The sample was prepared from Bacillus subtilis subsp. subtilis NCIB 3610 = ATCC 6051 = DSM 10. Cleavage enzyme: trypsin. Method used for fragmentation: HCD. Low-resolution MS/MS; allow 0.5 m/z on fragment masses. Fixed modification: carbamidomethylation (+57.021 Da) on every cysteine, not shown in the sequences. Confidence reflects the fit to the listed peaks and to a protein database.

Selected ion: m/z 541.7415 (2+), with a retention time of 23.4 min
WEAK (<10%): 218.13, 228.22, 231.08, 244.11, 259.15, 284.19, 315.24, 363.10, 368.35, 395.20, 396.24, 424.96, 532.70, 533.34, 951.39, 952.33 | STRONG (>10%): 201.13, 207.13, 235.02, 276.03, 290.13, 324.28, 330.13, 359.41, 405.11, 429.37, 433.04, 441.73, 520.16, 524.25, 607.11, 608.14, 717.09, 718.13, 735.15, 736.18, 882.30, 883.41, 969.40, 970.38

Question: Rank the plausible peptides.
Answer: ISFQSDDDR (prob. 0.99)

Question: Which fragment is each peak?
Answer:
m/z 201.13: b2
m/z 290.13: y2
m/z 330.13: b3-H2O
m/z 368.35: y6++
m/z 405.11: y3
m/z 441.73: y7++
m/z 520.16: y4
m/z 532.70: parent-H2O++
m/z 607.11: y5
m/z 608.14: y5 isotope
m/z 718.13: y6-NH3
m/z 735.15: y6
m/z 736.18: y6 isotope
m/z 882.30: y7
m/z 883.41: y7 isotope
m/z 951.39: y8-H2O
m/z 969.40: y8
m/z 970.38: y8 isotope

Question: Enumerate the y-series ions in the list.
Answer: y2, y3, y4, y5, y6, y7 and y8.

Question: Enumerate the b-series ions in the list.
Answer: b2.

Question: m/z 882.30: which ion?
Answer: m/z 882.30 is labelled y7, which refers to the last 7 residues (FQSDDDR), charge 1+.

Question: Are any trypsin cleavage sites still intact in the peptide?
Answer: The peptide contains none.